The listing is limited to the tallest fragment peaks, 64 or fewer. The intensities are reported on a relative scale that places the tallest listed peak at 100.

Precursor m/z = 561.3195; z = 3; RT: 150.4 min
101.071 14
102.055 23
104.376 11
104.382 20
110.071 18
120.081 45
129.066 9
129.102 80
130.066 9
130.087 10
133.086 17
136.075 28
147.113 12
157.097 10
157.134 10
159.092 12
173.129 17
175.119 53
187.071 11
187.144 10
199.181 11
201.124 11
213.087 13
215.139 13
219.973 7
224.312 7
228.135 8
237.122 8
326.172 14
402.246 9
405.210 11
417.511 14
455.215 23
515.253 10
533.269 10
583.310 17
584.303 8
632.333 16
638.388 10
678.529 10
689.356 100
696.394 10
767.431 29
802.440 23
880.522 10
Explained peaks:
175.119  y1 +R
405.210  y3 +TE
533.269  y4 +Q
632.333  y5 +V
689.356  y6 +G
802.440  y7 +I
638.388  b6
767.431  b7 +E
880.522  b8 +I
515.253  y4-H2O
157.134  a2
326.172  internal-PDI
455.215  internal-PDIE
101.071  immonium Q
102.055  immonium E
Top candidate: AIKPDIEIIGVQTER
Reliability: confident
Elemental formula: C74H128N20O24
Calculated mass: 1680.9410 Da
Backbone bonds with an ion: 8 of 14
Precursor neutral mass: 1680.937 Da
Order not fixed by the main ion series: A1-I6, T13-E14

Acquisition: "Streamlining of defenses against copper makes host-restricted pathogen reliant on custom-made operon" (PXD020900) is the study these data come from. The sample is from Bordetella bronchiseptica. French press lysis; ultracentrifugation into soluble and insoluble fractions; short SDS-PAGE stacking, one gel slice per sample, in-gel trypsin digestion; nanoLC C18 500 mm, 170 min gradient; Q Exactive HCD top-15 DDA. The proteins were cleaved with trypsin. The peptides were measured on Q Exactive.